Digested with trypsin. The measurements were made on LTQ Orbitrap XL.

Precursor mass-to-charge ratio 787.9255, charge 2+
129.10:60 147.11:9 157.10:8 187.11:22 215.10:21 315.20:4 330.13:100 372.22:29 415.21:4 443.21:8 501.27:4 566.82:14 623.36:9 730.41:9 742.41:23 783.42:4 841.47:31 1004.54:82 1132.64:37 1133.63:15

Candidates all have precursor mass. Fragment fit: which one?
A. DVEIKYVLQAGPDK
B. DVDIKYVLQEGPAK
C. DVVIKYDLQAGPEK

B fits best.

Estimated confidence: secure, 99%
Assignments:
129.10: y1-H2O
147.11: y1
187.11: a2
215.10: b2
315.20: y3
330.13: b3
372.22: y4
415.21: a4
443.21: b4
501.27: y5
566.82: y10²⁺
623.36: y11²⁺
730.41: y13²⁺
742.41: y7
841.47: y8
1004.54: y9
1132.64: y10